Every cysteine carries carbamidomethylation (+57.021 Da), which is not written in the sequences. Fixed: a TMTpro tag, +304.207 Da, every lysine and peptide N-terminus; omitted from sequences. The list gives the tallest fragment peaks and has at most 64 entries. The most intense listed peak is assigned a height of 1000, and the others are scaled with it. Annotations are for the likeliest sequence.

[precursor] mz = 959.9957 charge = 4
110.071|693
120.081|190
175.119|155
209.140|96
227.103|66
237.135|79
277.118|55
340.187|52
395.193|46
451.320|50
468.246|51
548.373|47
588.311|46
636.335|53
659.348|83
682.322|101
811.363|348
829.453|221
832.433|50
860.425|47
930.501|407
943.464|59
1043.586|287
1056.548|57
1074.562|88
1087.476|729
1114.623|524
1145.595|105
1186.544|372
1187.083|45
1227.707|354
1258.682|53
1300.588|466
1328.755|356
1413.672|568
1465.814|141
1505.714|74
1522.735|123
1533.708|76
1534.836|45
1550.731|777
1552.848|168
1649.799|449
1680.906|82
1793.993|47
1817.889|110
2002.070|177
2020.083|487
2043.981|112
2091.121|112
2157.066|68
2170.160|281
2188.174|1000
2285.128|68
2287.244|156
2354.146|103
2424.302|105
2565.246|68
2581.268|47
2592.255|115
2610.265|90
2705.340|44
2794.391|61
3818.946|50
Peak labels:
| m/z | ion |
|---|---|
| 175.119 | y_1 +R |
| 588.311 | y_5 |
| 659.348 | y_6 +A |
| 829.453 | y_8 +GL |
| 930.501 | y_9 +T |
| 1043.586 | y_10 +I |
| 1114.623 | y_11 +A |
| 1227.707 | y_12 +I |
| 1328.755 | y_13 +T |
| 1465.814 | y_14 +H |
| 1552.848 | y_15 +S |
| 1680.906 | y_16 +Q |
| 1793.993 | y_17 +L |
| 2020.083 | y_19 +PE |
| 2091.121 | y_20 +A |
| 2188.174 | y_21 +P |
| 2287.244 | y_22 +V |
| 2424.302 | y_23 +H |
| 682.322 | b_3 +MMD |
| 811.363 | b_4 +E |
| 1087.476 | b_6 +FE |
| 1186.544 | b_7 +V |
| 1300.588 | b_8 +N |
| 1413.672 | b_9 +I |
| 1550.731 | b_10 +H |
| 1649.799 | b_11 +V |
| 1817.889 | b_13 +PA |
| 2043.981 | b_15 +PE |
| 2157.066 | b_16 +L |
| 2285.128 | b_17 +Q |
| 2610.265 | b_20 +SHT |
| 2794.391 | b_22 +IA |
| 1145.595 | b_29^3+ |
| 1534.836 | y_15-H2O |
| 2002.070 | y_19-H2O |
| 2170.160 | y_21-H2O |
| 1533.708 | b_10-NH3 |
| 2354.146 | b_18-H2O |
| 2592.255 | b_20-H2O |
| 2705.340 | b_21-H2O |
| 1522.735 | a_10 |
| 209.140 | int. HV-CO |
| 227.103 | int. PE |
| 237.135 | int. HV |
| 277.118 | int. EF |
| 340.187 | int. PEL |
| 395.193 | int. PAPE |
| 468.246 | int. PELQ |
| 636.335 | int. PAPELQ |
| 110.071 | immonium H |
| 120.081 | immonium F |
Best match: MMDEFEVNIHVPAPELQSHTIAITGLAANLDR (confident)
Chemical formula: C162[13C]7H271N43[15N]2O52S2 | Theoretical neutral mass: 3835.9562 Da | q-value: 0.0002 | From protein: Vigilin (Hdlbp, Q9Z1A6) | Taxon: Rattus norvegicus | Observed mass: 3835.954 Da | Order taken from the database: M1-D3, F5-E6, P14-E15, G25-L26, A28-N29, L30-D31

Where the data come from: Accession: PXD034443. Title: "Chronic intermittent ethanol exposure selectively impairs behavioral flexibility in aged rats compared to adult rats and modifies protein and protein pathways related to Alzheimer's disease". In terms of species, the sample is from Rattus norvegicus. Digest: trypsin. Data were collected on Q Exactive HF.